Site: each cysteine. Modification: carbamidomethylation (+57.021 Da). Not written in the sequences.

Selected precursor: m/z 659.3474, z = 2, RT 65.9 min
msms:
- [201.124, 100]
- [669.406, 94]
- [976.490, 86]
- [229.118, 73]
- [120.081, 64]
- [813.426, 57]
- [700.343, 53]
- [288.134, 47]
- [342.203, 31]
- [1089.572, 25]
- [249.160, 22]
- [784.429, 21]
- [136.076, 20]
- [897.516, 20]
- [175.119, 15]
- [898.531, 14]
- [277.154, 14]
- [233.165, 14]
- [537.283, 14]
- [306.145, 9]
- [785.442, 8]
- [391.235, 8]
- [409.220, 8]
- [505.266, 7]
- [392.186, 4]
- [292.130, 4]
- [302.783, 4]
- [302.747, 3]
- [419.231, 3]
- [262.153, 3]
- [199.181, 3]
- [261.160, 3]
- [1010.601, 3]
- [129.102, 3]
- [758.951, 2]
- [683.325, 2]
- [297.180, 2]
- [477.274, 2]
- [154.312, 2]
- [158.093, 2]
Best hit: DIIYLYQFSR
P(correct): 99%
Modified residues: none | Formula: C63H92N14O17 | Calculated mass: 1316.6765 Da | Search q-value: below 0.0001 | Organism: Drosophila melanogaster | Measured neutral mass: 1316.680 Da | Residues whose order the peaks leave open: D1-I2
Fragment assignments: y1 +R at 175.12, y2 +S at 262.15, y3 +F at 409.22, y4 +Q at 537.28, y5 +Y at 700.34, y6 +L at 813.43, y7 +Y at 976.49, y8 +I at 1089.57, b2 +DI at 229.12, b3 +I at 342.20, b4 +Y at 505.27, y1-NH3 at 158.09, a2 at 201.12, a4 at 477.27, int IY-CO at 249.16, int IY at 277.15, int YQ at 292.13, Imm-F at 120.08, Imm-Y at 136.08
Probable co-eluting peptide: GTFIIDPNGILR (2+, m/z 658.37): b3 at 306.15, b4 at 419.23, y6 at 669.41, y7 at 784.43, y8 at 897.52, y9 at 1010.60

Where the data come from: Taxon: Drosophila melanogaster. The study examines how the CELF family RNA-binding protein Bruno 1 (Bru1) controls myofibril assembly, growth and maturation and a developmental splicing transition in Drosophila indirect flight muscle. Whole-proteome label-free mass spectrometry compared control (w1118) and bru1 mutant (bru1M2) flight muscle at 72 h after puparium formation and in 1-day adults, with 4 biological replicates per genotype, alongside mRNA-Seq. Sample details: material: flight muscle. Enzyme used for proteolysis: trypsin. The mass spectrometer used was Q Exactive HF, with HCD as the fragmentation method.